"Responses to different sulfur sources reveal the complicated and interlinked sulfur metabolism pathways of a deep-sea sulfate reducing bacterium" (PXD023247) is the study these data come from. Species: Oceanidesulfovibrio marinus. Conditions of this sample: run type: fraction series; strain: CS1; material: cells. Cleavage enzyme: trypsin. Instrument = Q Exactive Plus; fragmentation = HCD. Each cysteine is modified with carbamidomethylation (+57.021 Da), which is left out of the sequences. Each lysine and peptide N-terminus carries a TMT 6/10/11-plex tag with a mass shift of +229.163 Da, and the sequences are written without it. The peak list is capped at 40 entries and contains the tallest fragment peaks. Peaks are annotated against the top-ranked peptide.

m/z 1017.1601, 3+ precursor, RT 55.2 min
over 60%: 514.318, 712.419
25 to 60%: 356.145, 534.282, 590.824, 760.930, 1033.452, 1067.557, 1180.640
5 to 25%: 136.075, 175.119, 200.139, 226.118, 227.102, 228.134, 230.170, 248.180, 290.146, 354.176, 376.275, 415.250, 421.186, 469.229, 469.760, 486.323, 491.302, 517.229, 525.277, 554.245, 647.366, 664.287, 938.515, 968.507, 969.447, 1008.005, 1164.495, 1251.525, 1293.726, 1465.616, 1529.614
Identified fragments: 175.119 (y1 +R), 290.146 (y2 +D), 1033.452 (y8), 517.229 (y8^2), 1164.495 (y9 +M), 1251.525 (y10 +S), 1529.614 (y12 +DY), 415.250 (b2 +AN), 514.318 (b3 +V), 712.419 (b5 +PT), 938.515 (b7 +PE), 1067.557 (b8 +E), 1180.640 (b9 +L), 1293.726 (b10 +L), 969.447 (y8-CH4SO), 1465.616 (y12-CH4SO), 486.323 (a3), 200.139 (int. LN-CO), 226.118 (int. PQ), 227.102 (int. PE), 228.134 (int. LN), 354.176 (int. PQQ), 356.145 (int. PEE), 469.229 (int. PEEL), 554.245 (int. PTPEE), 136.075 (imm Y), 230.170 (whole tag)
Putative IDs:
#1 ANVPTPEELLNIDYSMPQQGWM(+15.99)DR [70%]
#2 ANVPTPEELLNIDYSM(+15.99)PQQGWMDR [15%]
#3 ANVPTPEELLNIDYSMP(+15.99)QQGWMDR [10%]
Too few site-determining ions to place the modification firmly.
Species: Oceanidesulfovibrio marinus
Measured neutral mass: 3048.458 Da